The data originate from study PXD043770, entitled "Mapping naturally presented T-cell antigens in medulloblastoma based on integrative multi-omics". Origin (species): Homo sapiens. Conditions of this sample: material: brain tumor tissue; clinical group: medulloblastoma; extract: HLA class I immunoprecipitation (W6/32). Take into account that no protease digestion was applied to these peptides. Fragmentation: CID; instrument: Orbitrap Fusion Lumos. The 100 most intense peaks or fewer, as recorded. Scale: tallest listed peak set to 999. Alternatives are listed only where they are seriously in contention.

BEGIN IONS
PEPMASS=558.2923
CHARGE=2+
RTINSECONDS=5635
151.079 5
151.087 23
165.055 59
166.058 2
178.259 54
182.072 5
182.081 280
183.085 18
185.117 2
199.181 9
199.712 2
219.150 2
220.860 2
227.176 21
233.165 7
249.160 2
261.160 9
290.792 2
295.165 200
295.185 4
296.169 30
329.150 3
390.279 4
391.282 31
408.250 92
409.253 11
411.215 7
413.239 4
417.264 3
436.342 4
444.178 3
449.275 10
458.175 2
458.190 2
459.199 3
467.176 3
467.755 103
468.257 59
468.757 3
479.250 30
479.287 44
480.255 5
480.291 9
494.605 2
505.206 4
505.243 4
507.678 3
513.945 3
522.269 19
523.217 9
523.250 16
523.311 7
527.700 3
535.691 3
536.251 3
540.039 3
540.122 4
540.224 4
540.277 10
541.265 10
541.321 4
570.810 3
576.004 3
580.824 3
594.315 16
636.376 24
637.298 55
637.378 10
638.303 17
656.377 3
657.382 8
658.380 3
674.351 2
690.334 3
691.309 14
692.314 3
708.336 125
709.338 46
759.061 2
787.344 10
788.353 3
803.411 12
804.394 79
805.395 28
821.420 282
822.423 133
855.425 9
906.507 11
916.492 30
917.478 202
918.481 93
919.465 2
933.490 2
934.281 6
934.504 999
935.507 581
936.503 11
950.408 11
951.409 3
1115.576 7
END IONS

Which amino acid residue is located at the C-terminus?
Tyrosine [Y].

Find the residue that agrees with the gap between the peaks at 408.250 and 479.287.
The separation is 71.037, consistent with alanine (A) at residue mass 71.037.

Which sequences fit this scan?
FLFNDALLY, very high

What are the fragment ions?
182.08	y1
295.17	y2
408.25	y3
479.29	y4
594.32	y5
855.43	y7
261.16	b2
522.27	b4
637.30	b5
708.34	b6
821.42	b7
934.50	b8
505.24	b4-NH3
691.31	b6-NH3
803.41	b7-H2O
804.39	b7-NH3
916.49	b8-H2O
917.48	b8-NH3
233.17	a2
906.51	a8
1115.58	precursor
199.18	int LL-CO
227.18	int LL
413.24	int DALL
183.09	y1 isotope
296.17	y2 isotope
409.25	y3 isotope
480.29	y4 isotope
638.30	b5 isotope
692.31	b6-NH3 isotope
709.34	b6 isotope
805.40	b7-NH3 isotope
822.42	b7 isotope
918.48	b8-NH3 isotope
935.51	b8 isotope
936.50	b8 2nd isotope

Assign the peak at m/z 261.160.
m/z 261.160 corresponds to b2, i.e. the first 2 residues (FL), charge 1+.

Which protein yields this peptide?
FYVE, RhoGEF and PH domain-containing protein 6 (FGD6, Q6ZV73), residues 1110 to 1118.

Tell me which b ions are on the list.
b2, b4, b5, b6, b7 and b8.

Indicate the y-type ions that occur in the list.
y1, y2, y3, y4, y5 and y7.